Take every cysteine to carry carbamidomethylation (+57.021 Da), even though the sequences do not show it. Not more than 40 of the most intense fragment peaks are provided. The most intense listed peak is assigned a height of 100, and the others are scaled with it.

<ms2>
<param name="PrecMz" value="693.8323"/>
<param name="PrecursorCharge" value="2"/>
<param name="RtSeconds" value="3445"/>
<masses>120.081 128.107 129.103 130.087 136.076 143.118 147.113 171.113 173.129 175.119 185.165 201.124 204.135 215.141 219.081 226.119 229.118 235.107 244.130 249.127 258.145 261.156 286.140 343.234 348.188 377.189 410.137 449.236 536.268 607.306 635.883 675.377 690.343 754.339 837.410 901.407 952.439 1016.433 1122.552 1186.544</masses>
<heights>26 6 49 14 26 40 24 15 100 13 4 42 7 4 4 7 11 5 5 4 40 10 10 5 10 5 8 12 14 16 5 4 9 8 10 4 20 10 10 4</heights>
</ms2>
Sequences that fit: {"SLGIDFM(+15.99)ASTSNK": 0.99}
Molecular formula: C58H95N15O22S | Monoisotopic mass: 1385.6497 Da | Precursor error: +0.3 ppm | Explained intensity: 85% | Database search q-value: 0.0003 | Protein match: Bifunctional 2-aminoethylphosphonate cytidylyltransferase/aminotransferase (pntC, Q73MU2) | Position in protein: 429-441 | Neutral mass: 1385.650 Da
Peaks accounted for: 120.081 is immonium F | 129.103 is y1-H2O | 130.087 is y1-NH3 | 143.118 is internal-LG-CO | 147.113 is y1 | 171.113 is internal-LG | 173.129 is a2 | 201.124 is b2 | 219.081 is internal-M(+15.99)A | 229.118 is internal-ID | 244.130 is y2-NH3 | 258.145 is b3 | 261.156 is y2 | 286.140 is internal-GID | 348.188 is y3 | 410.137 is internal-DFM(+15.99) | 449.236 is y4 | 536.268 is y5 | 607.306 is y6 | 690.343 is y7-CH4SO | 754.339 is y7 | 837.410 is y8-CH4SO | 901.407 is y8 | 952.439 is y9-CH4SO | 1016.433 is y9 | 1122.552 is y11-CH4SO | 1186.544 is y11

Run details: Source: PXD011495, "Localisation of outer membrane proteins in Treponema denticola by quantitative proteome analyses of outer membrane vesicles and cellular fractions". The sample under study is from Treponema denticola ATCC 35405. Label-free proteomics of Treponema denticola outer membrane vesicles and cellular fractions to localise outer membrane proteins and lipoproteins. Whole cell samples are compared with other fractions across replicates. SDS-PAGE for 6 min, in-gel trypsin digestion, Orbitrap (Q Exactive) LC-MS/MS, label-free quantification with MaxQuant. Experimental condition: strain: ATCC 35405. Protein cleavage by trypsin. Tandem mass spectra were obtained on Q Exactive by means of HCD fragmentation.